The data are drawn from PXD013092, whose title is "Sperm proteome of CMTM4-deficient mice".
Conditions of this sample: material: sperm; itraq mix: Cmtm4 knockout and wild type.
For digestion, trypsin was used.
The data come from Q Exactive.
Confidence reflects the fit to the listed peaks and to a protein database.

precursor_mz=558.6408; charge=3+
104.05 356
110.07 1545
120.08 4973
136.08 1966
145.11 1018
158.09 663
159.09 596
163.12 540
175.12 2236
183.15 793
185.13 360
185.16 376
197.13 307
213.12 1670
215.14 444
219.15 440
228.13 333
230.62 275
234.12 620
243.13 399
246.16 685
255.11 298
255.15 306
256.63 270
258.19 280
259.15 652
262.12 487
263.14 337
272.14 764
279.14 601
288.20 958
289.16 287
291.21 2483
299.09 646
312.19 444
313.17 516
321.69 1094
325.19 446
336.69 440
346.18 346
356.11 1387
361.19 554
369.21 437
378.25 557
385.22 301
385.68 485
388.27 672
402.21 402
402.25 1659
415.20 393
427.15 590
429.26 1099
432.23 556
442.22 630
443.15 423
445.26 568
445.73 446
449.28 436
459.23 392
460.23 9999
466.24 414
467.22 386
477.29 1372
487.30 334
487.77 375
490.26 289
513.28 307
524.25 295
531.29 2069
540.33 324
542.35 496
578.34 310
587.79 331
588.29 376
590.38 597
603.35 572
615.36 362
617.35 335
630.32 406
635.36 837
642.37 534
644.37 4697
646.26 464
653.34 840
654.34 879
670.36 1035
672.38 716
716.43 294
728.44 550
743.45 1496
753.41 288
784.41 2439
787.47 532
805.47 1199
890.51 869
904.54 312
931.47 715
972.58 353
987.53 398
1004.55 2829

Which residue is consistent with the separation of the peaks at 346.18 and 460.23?
With a residue mass of 114.04, asparagine (N) matches the gap of 114.05.

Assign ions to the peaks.
175.12 y1 +R | 289.16 y2 +N | 402.25 y3 +L | 531.29 y4 +E | 644.37 y5 +I | 743.45 y6 +V | 890.51 y7 +F | 1004.55 y8 +N | 259.15 b1 +[+144.1021]-N | 346.18 b2 +S | 460.23 b3 +N | 670.36 b5 +PI | 784.41 b6 +N | 931.47 b7 +F | 158.09 y1-NH3 | 272.14 y2-NH3 | 385.22 y3-NH3 | 513.28 y4-H2O | 987.53 y8-NH3 | 442.22 b3-H2O | 653.34 b5-NH3 | 432.23 a3 | 642.37 a5 | 215.14 internal IE-CO | 228.13 internal IN | 234.12 internal NF-CO | 243.13 internal IE | 262.12 internal NF | 325.19 internal NPI | 361.19 internal NFV | 120.08 Imm-F | 145.11 tag ion

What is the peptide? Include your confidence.
* [+144.1021]-NSNPINFVIELNR (99%)

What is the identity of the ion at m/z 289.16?
Ion y2 is the peak at m/z 289.16: the last 2 residues (NR), charge 1+.

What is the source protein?
Cilia and flagella-associated protein 47 (Cfap47, A0A0G2JEB6), residues 2674 to 2686.